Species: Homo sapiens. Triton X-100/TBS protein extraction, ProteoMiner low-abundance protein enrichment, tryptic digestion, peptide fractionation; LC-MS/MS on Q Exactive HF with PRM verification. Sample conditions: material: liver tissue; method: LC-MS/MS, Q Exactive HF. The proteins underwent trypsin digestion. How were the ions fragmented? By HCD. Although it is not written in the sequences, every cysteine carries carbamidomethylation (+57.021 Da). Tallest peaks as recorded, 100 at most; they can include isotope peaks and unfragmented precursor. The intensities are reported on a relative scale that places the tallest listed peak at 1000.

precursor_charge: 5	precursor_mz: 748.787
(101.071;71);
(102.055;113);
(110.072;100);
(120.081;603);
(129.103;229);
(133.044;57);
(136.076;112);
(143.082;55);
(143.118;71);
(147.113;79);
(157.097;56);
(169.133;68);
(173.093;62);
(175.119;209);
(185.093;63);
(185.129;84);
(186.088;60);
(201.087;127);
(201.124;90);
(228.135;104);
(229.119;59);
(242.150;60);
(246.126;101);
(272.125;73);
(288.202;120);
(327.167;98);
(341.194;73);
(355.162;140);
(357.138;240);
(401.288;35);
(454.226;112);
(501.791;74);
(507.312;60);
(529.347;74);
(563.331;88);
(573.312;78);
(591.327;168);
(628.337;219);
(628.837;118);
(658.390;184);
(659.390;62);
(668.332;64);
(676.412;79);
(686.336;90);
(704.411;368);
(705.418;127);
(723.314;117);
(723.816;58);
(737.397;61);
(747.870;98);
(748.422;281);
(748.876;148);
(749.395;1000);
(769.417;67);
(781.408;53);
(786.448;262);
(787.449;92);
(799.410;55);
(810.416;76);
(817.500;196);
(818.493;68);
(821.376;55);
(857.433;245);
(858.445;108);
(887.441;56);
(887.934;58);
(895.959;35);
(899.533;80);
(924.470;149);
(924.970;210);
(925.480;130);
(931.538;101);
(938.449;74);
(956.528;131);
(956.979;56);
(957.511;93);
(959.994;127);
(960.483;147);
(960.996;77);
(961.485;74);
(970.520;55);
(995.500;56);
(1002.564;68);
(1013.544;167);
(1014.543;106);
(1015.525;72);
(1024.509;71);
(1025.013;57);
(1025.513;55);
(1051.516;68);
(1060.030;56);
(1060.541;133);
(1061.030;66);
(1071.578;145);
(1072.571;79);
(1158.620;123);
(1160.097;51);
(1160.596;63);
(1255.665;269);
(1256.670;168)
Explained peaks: y1 +R 175.12; y2 +I 288.20; y3 +L 401.29; y4 +Q 529.35; y5 +E 658.39; y6 +Q 786.45; y7 +I 899.53; y9 +GD 1071.58; y10 +S 1158.62; y11 +P 1255.67; y11(2+) 628.34; b5 591.33; b6 +I 704.41; b7 +L 817.50; b8 +N 931.54; b9(2+) +A 501.79; y6-17 769.42; b5-18 573.31; b20-18(2+) 1060.03; b22-18(2+) 1160.10; a5 563.33; a6 676.41; GV-28 internal 129.10; GV internal 157.10; AT internal 173.09; PS internal 185.09; NA internal 186.09; VT internal 201.12; LN internal 228.14; DI internal 229.12; IQ internal 242.15; immonium Q 101.07; immonium E 102.06; immonium F 120.08; immonium Y 136.08; y11(2+) M+1 628.84; y5 M+1 659.39; b6 M+1 705.42; y6 M+1 787.45; b20-18(2+) M+1 1060.54; b22-18(2+) M+1 1160.60; y11 M+1 1256.67
Peptide: RVYATILNAGTNTDGFKEQGVTFPSGDIQEQLIR via the M+1 peak - uncertain; RVYATILNAGTN[Deamidated]TDGFKEQGVTFPSGDIQEQLIR - outside chance; RVYATILNAGTNTDGFKEQ[Deamidated]GVTFPSGDIQEQLIR - outside chance
Protein: Fatty acid synthase (FASN, P49327)